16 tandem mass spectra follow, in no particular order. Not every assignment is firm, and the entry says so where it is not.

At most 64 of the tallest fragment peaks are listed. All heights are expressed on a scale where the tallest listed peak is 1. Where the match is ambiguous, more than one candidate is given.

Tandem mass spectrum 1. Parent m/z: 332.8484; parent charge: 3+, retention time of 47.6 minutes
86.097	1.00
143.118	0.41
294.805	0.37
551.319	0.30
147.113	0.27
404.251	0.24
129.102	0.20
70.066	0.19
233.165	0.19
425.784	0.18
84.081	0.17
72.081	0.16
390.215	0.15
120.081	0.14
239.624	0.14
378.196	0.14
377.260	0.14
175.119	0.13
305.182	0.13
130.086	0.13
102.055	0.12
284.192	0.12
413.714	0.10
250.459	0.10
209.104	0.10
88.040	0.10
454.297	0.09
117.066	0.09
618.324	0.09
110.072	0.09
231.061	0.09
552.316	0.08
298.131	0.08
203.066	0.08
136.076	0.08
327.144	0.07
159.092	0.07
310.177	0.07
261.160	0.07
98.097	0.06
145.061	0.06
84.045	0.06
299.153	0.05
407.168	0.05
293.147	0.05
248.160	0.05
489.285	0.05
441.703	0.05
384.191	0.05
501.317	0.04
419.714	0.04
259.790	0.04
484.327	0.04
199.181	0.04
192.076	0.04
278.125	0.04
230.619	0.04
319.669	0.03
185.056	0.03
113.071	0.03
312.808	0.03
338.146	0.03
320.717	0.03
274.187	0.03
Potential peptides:
* (+57.02)-LAHEVGWK, highly likely
Modified residues: carbamidomethylation on the N-terminus | Intensity explained: 43% | Bond coverage: 6 of 7 | Source protein: Large ribosomal subunit protein uL13 (RPL13A, P40429) | Observed mass: 995.523 Da
Assigned peaks:
147.113	y1+
390.215	y3+
489.285	y4+
618.324	y5+
378.196	y6++
413.714	y7++
129.102	y1-H2O+
130.086	y1-NH3+
143.118	a1+
338.146	internal AHE
72.081	imm(V)
84.045	imm(E-H2O)
84.081	imm(K-NH3)
86.097	imm(L/I)
102.055	imm(E)
110.072	imm(H)
159.092	imm(W)

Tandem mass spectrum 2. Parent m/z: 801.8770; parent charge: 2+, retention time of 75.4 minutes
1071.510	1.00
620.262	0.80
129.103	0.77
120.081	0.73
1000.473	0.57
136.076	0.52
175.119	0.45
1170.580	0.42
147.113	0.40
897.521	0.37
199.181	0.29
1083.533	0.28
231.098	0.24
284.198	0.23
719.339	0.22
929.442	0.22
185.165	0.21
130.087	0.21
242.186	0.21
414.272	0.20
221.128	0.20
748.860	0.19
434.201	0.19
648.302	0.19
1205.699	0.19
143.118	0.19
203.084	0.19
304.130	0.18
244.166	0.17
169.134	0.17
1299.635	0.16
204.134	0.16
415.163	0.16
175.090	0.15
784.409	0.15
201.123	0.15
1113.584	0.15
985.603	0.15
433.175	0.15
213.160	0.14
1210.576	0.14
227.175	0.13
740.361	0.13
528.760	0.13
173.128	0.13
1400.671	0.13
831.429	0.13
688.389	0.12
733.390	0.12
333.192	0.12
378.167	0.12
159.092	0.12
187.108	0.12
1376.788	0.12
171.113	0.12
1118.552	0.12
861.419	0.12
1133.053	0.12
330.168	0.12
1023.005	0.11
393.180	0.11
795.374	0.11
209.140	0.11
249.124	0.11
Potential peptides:
* MATEVAAD(-18.01)ALGEEWK, highly likely
Modified residues: dehydration on D8 | Intensity explained: 35% | Bond coverage: 9 of 14 | Source protein: Small ribosomal subunit protein eS6 (RPS6, P62753) | Observed mass: 1601.739 Da
Assigned peaks:
147.113	y1+
333.192	y2+
648.302	y5+
929.442	y8+
1000.473	y9+
1071.510	y10+
1170.580	y11+
1400.671	y13+
203.084	b2+
304.130	b3+
433.175	b4+
129.103	y1-H2O+
130.087	y1-NH3+
415.163	b4-H2O+
175.090	a2+
330.168	internal TEV
159.092	imm(W)

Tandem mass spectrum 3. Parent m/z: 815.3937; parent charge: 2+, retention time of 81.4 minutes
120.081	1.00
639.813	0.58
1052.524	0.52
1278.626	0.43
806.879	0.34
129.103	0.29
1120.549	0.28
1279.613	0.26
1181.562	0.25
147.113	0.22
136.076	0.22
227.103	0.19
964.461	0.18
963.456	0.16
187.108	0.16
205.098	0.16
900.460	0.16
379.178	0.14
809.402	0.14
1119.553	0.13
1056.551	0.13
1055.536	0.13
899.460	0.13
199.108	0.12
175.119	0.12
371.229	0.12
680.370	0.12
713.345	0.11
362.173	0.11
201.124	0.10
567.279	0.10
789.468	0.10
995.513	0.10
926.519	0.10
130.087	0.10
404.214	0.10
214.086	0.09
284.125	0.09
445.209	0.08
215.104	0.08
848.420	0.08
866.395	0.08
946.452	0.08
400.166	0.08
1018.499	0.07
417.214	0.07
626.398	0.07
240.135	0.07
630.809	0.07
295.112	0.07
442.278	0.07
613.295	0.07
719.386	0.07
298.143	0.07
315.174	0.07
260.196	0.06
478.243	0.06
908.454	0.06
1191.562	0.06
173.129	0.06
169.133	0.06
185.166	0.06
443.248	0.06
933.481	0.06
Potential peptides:
* FGFPEGSVELYAE(+57.02)K, more likely than not
Observed mass: 1628.773 Da
Assigned peaks:
147.113	y1+
404.214	y3+
567.279	y4+
680.370	y5+
809.402	y6+
995.513	y8+
1052.524	y9+
1181.562	y10+
1278.626	y11+
639.813	y11++
713.345	y12++
205.098	b2+
129.103	y1-H2O+
130.087	y1-NH3+
630.809	y11-H2O++
1279.613	b12-H2O+
806.879	precursor-NH3++
187.108	internal SV
199.108	internal PE-CO
227.103	internal PE
284.125	internal PEG
120.081	imm(F)
136.076	imm(Y)

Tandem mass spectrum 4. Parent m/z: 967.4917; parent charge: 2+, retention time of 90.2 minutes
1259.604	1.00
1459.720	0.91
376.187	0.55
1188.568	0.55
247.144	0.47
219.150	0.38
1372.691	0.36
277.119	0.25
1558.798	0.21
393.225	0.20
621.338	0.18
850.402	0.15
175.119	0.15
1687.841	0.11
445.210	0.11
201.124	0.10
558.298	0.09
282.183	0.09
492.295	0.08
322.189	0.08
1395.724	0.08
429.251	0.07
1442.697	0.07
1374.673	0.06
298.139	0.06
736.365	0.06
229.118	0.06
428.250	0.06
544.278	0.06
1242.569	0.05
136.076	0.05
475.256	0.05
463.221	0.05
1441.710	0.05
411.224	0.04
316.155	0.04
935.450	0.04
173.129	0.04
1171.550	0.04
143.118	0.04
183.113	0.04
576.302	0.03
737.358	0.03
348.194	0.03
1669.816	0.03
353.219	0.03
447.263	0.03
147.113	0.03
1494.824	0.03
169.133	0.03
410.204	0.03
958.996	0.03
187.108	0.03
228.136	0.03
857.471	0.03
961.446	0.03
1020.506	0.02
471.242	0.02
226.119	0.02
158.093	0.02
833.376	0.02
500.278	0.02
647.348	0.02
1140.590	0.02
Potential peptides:
* VFEVSLAD(-18.01)LQNDEVAFR, highly likely
Modified residues: dehydration on D8 | Intensity explained: 84% | Bond coverage: 13 of 16 | Source protein: Small ribosomal subunit protein eS1 (RPS3A, P61247) | Observed mass: 1932.969 Da
Assigned peaks:
175.119	y1+
322.189	y2+
393.225	y3+
492.295	y4+
621.338	y5+
736.365	y6+
850.402	y7+
1188.568	y10+
1259.604	y11+
1372.691	y12+
1459.720	y13+
1558.798	y14+
1687.841	y15+
247.144	b2+
376.187	b3+
475.256	b4+
1442.697	b13+
158.093	y1-NH3+
833.376	y7-NH3+
961.446	y8-NH3+
1171.550	y10-NH3+
1242.569	y11-NH3+
1441.710	y13-H2O+
1669.816	y15-H2O+
544.278	b5-H2O+
219.150	a2+
348.194	a3+
447.263	a4+
173.129	internal SL-CO
183.113	internal SL-H2O
187.108	internal VS
201.124	internal SL
229.118	internal EV
277.119	internal FE
410.204	internal AD(-18.01)LQ
463.221	internal FEVS

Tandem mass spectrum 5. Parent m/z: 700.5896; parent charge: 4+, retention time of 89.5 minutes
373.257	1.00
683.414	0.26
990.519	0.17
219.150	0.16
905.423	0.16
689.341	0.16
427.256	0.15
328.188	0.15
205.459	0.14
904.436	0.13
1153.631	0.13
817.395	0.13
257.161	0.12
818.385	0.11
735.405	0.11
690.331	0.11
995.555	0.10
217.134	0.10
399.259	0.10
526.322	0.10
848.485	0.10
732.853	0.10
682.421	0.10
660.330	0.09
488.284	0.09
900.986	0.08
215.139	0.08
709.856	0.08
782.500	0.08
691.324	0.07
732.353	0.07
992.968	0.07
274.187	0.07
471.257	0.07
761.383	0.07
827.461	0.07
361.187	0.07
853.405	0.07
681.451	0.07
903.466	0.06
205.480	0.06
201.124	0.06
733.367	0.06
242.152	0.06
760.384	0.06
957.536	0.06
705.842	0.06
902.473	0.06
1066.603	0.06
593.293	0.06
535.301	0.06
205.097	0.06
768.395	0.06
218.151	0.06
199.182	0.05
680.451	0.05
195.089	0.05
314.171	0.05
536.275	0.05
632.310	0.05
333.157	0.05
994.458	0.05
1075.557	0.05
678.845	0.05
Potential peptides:
* SGPFGQIFRPDN(+0.98)FVFGQSGAGNNWAK, more likely than not
Observed mass: 2798.329 Da
Assigned peaks:
218.151	y2+
632.310	y5+
689.341	y6+
760.384	y7+
817.395	y8+
904.436	y9+
905.423	y17++
853.405	y23+++
990.519	b9+
732.853	b13++
201.124	y2-NH3+
593.293	b11-NH3++

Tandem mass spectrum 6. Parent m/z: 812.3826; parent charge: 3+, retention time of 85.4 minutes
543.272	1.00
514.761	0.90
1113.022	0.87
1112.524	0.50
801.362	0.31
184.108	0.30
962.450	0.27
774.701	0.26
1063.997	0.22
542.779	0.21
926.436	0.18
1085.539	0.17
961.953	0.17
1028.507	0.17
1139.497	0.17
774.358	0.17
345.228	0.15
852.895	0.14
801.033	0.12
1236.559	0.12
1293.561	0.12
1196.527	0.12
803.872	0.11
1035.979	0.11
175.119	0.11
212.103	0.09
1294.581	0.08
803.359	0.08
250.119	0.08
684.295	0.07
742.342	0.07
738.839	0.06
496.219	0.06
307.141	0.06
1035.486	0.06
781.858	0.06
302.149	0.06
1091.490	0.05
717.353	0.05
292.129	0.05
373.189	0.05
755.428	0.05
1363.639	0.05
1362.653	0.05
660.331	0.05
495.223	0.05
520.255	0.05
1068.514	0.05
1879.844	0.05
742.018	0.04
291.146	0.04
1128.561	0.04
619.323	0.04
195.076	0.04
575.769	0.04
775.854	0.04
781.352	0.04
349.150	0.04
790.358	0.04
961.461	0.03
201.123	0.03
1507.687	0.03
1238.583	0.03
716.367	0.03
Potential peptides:
* NPPGFAFVEFEDPRDAE(+57.02)DAVR, less likely
* NPPGFAFVEFEDPRD(+57.02)AEDAVR, less likely
* NPPGFAFVEFEDPRDAED(+57.02)AVR, less likely
These differ only in where the modification sits.
Observed mass: 2434.126 Da
Assigned peaks (best match):
175.119	y1+
345.228	y3+
717.353	y6+
1085.539	y9+
543.272	y9++
738.839	y12++
803.359	y13++
852.895	y14++
926.436	y15++
961.953	y16++
1035.486	y17++
1063.997	y18++
1112.524	y19++
742.018	y19+++
212.103	b2+
1068.514	y9-NH3+
195.076	b2-NH3+
291.146	b3-H2O+
292.129	b3-NH3+
349.150	b4-NH3+
496.219	b5-NH3+
184.108	a2+
302.149	internal PGF
373.189	internal PGFA
520.255	internal PGFAF
619.323	internal PGFAFV
962.450	y16++ iso1
1035.979	y17++ iso1
1113.022	y19++ iso1

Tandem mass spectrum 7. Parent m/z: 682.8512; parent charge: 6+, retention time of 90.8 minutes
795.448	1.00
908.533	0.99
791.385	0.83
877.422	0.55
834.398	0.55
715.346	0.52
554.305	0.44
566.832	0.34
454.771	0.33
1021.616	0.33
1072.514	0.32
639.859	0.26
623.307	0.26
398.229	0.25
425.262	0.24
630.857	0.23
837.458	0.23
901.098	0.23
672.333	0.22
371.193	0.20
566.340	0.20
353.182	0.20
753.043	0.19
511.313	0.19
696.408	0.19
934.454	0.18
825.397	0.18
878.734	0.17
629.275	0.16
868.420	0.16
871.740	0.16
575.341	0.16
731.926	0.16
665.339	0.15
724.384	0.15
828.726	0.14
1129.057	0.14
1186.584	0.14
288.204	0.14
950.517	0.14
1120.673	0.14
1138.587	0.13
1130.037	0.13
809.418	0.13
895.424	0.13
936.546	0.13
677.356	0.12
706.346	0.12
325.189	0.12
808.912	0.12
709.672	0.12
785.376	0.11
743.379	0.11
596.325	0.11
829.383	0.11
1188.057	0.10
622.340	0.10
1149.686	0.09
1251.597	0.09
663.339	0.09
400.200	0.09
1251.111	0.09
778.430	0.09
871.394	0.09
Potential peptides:
* K(+14.02)PC(+57.02)PVQIVLAHEDDHNFELDEEALEQILLQEHIR, highly likely
Modified residues: methylation on K1 and carbamidomethylation on C3 | Intensity explained: 77% | Bond coverage: 23 of 33 | Source protein: Atlastin-2 (ATL2, Q8NHH9) | Observed mass: 4091.064 Da
Assigned peaks:
288.204	y2+
425.262	y3+
554.305	y4+
795.448	y6+
398.229	y6++
908.533	y7+
454.771	y7++
1021.616	y8+
511.313	y8++
1149.686	y9+
575.341	y9++
639.859	y10++
696.408	y11++
731.926	y12++
400.200	b3+
596.325	b5+
724.384	b6+
837.458	b7+
936.546	b8+
1120.673	b10+
808.912	b14++
934.454	b16++
623.307	b16+++
672.333	b17+++
1072.514	b18++
715.346	b18+++
1129.057	b19++
753.043	b19+++
1186.584	b20++
791.385	b20+++
1251.111	b21++
834.398	b21+++
901.098	b23+++
665.339	y5-NH3+
778.430	y6-NH3+
566.340	y9-H2O++
566.832	y9-NH3++
630.857	y10-H2O++
325.189	internal PVQ
353.182	internal LEQ-H2O
371.193	internal LEQ
809.418	b14++ iso1

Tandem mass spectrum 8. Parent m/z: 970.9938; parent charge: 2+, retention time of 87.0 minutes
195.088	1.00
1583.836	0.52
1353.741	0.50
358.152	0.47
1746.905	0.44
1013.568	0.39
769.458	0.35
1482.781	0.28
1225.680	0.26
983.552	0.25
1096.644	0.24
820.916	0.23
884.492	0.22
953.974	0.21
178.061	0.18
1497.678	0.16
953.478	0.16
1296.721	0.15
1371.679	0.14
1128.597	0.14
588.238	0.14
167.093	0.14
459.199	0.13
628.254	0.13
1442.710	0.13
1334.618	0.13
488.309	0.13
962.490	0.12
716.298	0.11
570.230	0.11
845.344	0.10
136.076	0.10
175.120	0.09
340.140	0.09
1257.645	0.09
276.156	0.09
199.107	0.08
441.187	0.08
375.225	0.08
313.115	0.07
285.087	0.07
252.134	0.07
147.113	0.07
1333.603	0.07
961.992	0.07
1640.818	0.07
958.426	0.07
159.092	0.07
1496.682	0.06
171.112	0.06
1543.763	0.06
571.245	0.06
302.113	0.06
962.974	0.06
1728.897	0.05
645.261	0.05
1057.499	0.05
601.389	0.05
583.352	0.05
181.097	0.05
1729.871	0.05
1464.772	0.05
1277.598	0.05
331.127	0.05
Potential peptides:
* GHYTEGAELVDSVLD(-18.01)VVR, more likely than not
* GHYTEGAELVDS(-18.01)VLDVVR, less likely
These differ only in where the modification sits.
Observed mass: 1939.973 Da
Assigned peaks (best match):
175.120	y1+
583.352	y5+
769.458	y7+
884.492	y8+
983.552	y9+
1096.644	y10+
1225.680	y11+
1296.721	y12+
1353.741	y13+
1482.781	y14+
1583.836	y15+
1746.905	y16+
195.088	b2+
358.152	b3+
459.199	b4+
588.238	b5+
645.261	b6+
716.298	b7+
845.344	b8+
958.426	b9+
1057.499	b10+
1464.772	y14-H2O+
1728.897	y16-H2O+
1729.871	y16-NH3+
340.140	b3-H2O+
441.187	b4-H2O+
570.230	b5-H2O+
167.093	a2+
961.992	precursor-H2O++
962.490	precursor-NH3++
136.076	imm(Y)

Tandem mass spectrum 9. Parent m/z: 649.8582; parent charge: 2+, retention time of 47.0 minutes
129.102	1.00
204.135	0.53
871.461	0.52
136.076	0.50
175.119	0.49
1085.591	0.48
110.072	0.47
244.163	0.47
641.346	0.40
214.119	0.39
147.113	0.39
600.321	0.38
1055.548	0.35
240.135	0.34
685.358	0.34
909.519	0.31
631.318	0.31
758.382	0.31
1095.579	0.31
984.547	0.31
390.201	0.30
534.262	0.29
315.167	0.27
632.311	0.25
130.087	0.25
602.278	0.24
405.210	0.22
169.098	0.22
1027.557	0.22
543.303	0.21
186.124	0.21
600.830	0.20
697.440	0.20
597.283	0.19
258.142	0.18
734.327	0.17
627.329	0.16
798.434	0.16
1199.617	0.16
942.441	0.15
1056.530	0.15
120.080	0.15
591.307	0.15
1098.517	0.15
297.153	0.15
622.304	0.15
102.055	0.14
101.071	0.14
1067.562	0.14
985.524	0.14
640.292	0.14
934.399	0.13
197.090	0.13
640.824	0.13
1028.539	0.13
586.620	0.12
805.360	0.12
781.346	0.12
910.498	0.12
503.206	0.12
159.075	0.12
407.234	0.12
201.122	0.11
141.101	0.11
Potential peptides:
* VNTLIRPDGE(+57.02)K, about even
* VNTLIRPDE(+57.02)GK, less likely
Two adjacent residues could be the other way round.
Observed mass: 1297.702 Da
Assigned peaks (best match):
147.113	y1+
390.201	y3+
602.278	y5+
758.382	y6+
871.461	y7+
984.547	y8+
1085.591	y9+
543.303	y9++
1199.617	y10+
600.321	y10++
214.119	b2+
315.167	b3+
697.440	b6+
909.519	b8+
129.102	y1-H2O+
130.087	y1-NH3+
591.307	y10-H2O++
197.090	b2-NH3+
297.153	b3-H2O+
186.124	a2+
641.346	precursor-NH3++

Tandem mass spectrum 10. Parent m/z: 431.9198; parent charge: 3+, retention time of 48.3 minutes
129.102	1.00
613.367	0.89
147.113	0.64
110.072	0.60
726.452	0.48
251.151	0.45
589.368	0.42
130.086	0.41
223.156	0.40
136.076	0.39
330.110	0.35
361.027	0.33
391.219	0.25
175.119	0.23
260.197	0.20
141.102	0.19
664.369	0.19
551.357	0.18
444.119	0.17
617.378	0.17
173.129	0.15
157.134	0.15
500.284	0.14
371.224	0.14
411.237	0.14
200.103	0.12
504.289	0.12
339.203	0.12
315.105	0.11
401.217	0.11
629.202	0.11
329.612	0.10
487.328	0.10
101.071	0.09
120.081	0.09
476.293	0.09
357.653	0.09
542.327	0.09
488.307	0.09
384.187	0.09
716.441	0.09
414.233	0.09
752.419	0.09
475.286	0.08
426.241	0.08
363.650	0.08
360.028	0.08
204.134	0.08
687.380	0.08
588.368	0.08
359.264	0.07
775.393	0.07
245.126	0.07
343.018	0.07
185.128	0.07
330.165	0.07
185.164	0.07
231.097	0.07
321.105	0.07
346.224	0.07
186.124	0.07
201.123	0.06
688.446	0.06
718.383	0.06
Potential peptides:
* (+57.02)-KIDKYTEVLK, about even
* K(+57.02)IDKYTEVLK, less likely
These differ only in where the modification sits.
Observed mass: 1292.738 Da
Assigned peaks (best match):
147.113	y1+
260.197	y2+
359.264	y3+
488.307	y4+
752.419	y6+
186.124	b1+
414.233	b3+
542.327	b4+
129.102	y1-H2O+
130.086	y1-NH3+
141.102	b2-H2O++
687.380	b5-H2O+
426.241	precursor-NH3+++
330.165	internal TEV
136.076	imm(Y)

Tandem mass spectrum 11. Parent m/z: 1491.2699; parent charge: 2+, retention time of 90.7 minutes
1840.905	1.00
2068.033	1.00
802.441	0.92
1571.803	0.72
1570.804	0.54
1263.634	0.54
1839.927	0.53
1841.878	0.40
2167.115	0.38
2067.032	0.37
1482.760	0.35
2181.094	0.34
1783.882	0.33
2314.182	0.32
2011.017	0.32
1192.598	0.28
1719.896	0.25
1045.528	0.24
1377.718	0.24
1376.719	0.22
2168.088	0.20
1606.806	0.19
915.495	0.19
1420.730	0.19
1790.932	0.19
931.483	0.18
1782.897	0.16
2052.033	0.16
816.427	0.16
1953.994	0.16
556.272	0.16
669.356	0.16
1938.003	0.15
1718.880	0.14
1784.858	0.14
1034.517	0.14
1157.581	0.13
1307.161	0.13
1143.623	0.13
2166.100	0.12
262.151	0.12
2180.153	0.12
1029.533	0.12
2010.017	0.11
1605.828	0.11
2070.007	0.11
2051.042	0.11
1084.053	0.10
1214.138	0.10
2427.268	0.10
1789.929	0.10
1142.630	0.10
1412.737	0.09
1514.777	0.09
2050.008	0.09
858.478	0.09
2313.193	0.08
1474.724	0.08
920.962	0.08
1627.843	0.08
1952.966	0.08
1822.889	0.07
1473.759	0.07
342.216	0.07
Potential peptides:
* AAGGIE(+57.02)LFVGGIGPDGHIAFNEPGSSLVSR, more likely than not
Observed mass: 2980.525 Da
Assigned peaks:
262.151	y2+
802.441	y8+
931.483	y9+
1045.528	y10+
1192.598	y11+
1263.634	y12+
1376.719	y13+
1570.804	y15+
1782.897	y17+
1839.927	y18+
1952.966	y19+
2010.017	y20+
2067.032	y21+
2166.100	y22+
2313.193	y23+
556.272	b6+
669.356	b7+
816.427	b8+
915.495	b9+
1029.533	b11+
1142.630	b12+
1605.828	b17+
1718.880	b18+
1789.929	b19+
2051.042	b21+
1822.889	y18-NH3+
2050.008	y21-NH3+
1482.760	precursor-NH3++
1143.623	b12+ iso1
1377.718	y13+ iso1
1571.803	y15+ iso1
1719.896	b18+ iso1
1790.932	b19+ iso1
2052.033	b21+ iso1

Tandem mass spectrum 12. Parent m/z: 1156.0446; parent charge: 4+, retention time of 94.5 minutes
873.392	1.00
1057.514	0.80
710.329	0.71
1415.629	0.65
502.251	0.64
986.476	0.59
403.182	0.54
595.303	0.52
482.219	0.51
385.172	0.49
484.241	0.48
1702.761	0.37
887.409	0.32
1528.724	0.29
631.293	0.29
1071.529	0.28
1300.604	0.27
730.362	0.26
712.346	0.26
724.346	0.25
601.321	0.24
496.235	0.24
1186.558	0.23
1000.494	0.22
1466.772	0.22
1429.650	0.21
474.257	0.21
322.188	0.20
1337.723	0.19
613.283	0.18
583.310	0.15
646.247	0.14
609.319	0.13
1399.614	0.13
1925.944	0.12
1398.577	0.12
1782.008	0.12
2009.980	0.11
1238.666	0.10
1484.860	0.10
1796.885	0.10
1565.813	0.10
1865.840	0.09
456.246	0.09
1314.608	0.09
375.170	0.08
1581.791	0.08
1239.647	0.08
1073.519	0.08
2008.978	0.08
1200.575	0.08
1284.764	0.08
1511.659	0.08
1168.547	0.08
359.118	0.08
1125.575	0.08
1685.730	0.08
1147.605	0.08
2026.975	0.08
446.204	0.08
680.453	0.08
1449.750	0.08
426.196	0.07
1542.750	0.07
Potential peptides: unidentified
Observed mass: 4620.149 Da

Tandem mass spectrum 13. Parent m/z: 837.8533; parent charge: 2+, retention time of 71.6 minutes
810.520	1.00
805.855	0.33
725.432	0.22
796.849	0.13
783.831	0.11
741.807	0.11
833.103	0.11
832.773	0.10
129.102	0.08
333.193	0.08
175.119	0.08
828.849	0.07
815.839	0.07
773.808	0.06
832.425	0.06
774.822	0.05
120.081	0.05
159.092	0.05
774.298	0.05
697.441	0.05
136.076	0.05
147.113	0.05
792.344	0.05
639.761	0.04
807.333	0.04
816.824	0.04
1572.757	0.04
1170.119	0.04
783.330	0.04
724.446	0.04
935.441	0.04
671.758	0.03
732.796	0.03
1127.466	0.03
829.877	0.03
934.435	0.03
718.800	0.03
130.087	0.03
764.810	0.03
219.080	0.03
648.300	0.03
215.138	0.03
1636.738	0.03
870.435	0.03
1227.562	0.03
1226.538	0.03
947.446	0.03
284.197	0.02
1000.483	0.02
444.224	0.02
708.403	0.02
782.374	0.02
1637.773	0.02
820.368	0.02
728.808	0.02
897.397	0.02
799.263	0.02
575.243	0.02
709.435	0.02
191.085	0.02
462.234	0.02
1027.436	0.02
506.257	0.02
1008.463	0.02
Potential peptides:
* M(+15.99)ATEVAADALGEEWK + a calcium ion in place of two protons (+37.947 Da) (site open), about even
Observed mass: 1673.692 Da
Assigned peaks:
147.113	y1+
333.193	y2+
462.234	y3+
648.300	y5+
832.425	y7+
1127.466	y10+
1226.538	y11+
219.080	b2+
129.102	y1-H2O+
130.087	y1-NH3+
444.224	y3-H2O+
191.085	a2+
805.855	precursor-CH4SO++
828.849	precursor-H2O++
159.092	imm(W)

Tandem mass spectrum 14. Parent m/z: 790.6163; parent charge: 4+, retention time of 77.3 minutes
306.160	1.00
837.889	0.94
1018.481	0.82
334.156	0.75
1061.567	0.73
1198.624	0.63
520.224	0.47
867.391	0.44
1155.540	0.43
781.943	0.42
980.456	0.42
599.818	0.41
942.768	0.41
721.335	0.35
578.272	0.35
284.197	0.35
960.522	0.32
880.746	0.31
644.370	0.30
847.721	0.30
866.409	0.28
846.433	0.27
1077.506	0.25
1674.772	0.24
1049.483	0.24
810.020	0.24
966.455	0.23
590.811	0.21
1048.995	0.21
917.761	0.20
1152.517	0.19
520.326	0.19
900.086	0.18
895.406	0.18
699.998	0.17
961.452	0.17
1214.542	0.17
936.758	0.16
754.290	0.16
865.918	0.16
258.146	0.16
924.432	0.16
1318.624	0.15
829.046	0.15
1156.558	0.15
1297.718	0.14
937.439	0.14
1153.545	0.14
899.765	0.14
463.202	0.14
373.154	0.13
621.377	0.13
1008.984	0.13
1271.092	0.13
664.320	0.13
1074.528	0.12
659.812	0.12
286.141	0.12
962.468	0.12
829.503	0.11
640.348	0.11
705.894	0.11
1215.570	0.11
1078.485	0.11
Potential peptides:
* FWE(+57.02)VISDEHGIDPTGTYHGDSDLQLDR, about even
* FWEVISDEH(+57.02)GIDPTGTYHGDSDLQLDR, less likely
These differ only in where the modification sits.
Observed mass: 3158.436 Da
Assigned peaks (best match):
644.370	y5+
846.433	y7+
961.452	y8+
1018.481	y9+
1155.540	y10+
578.272	y10++
659.812	y11++
1674.772	y15+
837.889	y15++
895.406	y16++
980.456	y18++
1048.995	y19++
1214.542	y22++
810.020	y22+++
1271.092	y23++
847.721	y23+++
880.746	y24+++
942.768	y25+++
334.156	b2+
520.224	b3+
306.160	a2+
258.146	internal E(+57.02)V-CO
286.141	internal E(+57.02)V
373.154	internal WE(+57.02)

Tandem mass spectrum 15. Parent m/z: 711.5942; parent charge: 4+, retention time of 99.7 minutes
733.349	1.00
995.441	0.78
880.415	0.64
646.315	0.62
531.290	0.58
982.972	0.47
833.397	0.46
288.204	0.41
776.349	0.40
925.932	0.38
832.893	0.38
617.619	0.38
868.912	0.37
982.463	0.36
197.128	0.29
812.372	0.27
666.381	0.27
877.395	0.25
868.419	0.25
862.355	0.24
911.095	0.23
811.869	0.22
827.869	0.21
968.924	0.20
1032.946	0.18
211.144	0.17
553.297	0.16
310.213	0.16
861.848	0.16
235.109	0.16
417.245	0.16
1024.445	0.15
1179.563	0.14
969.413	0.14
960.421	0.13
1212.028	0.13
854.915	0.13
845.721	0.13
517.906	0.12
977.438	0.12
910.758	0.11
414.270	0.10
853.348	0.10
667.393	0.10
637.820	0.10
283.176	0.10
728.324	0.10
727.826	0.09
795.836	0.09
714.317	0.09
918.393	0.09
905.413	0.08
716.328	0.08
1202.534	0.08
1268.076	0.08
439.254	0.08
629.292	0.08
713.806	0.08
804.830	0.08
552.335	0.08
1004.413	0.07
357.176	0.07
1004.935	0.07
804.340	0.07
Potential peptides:
* IPVIENLGATLDQFDAIDFSDNEIR plus a potassium ion in place of a proton (+37.956 Da), site not determined, highly likely
Source protein: U2 small nuclear ribonucleoprotein A' (SNRPA1, P09661) | Observed mass: 2842.348 Da
Assigned peaks:
288.204	y2+
417.245	y3+
531.290	y4+
646.315	y5+
733.349	y6+
880.415	y7+
995.441	y8+
1179.563	y10+
804.340	y13++
861.848	y14++
918.393	y15++
968.924	y16++
1032.946	y18++
211.144	b2+
310.213	b3+
552.335	b5+
666.381	b6+
629.292	y5-NH3+
716.328	y6-NH3+
977.438	y8-H2O+
795.836	y13-NH3++
853.348	y14-NH3++
1024.445	y18-NH3++
1202.534	y21-NH3++
197.128	internal PV
235.109	internal FS
357.176	internal IEN
439.254	internal PVIE
553.297	internal PVIEN
862.355	y14++ iso1

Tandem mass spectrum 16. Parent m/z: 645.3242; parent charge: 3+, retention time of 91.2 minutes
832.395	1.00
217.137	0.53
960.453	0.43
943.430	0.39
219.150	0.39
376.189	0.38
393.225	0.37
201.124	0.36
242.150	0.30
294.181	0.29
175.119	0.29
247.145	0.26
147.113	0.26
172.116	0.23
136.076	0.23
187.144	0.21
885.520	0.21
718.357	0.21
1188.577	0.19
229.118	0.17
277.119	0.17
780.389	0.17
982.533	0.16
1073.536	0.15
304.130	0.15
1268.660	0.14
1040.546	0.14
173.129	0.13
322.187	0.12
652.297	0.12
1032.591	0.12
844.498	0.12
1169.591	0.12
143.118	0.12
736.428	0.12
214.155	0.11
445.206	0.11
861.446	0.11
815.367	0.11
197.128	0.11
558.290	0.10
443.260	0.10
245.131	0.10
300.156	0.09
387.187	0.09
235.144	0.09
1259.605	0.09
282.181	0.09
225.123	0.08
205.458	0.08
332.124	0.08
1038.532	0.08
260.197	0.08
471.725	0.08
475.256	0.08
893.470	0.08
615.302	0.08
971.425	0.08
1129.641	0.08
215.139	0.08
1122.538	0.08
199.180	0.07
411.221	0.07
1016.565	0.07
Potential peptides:
* VFEVSLADLQND(-18.01)EVAFR, about even
* VFEVSLADLQNDE(-18.01)VAFR, less likely
These differ only in where the modification sits.
Source protein: Small ribosomal subunit protein eS1 (RPS3A, P61247) | Observed mass: 1932.951 Da
Assigned peaks (best match):
175.119	y1+
322.187	y2+
393.225	y3+
718.357	y6+
832.395	y7+
960.453	y8+
1073.536	y9+
1188.577	y10+
1259.605	y11+
247.145	b2+
376.189	b3+
475.256	b4+
861.446	b8+
815.367	y7-NH3+
943.430	y8-NH3+
471.725	y8-H2O++
219.150	a2+
173.129	internal SL-CO
201.124	internal SL
214.155	internal LQ-CO
229.118	internal EV
242.150	internal LQ
277.119	internal FE
300.156	internal LAD
387.187	internal SLAD

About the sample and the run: Biological source: Homo sapiens. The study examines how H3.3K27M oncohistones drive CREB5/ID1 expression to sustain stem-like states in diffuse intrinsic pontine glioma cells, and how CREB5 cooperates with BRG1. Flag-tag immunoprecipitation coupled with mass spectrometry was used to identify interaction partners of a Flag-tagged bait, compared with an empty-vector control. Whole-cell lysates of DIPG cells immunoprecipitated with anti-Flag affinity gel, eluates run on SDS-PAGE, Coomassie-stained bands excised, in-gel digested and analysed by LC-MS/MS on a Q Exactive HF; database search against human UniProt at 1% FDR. Recorded for this sample: material: anti-Flag immunoprecipitate from whole-cell lysate; extract: Flag affinity pull-down, SDS-PAGE gel bands. Proteins were proteolysed with trypsin. MS instrument: Q Exactive HF | fragmentation: HCD.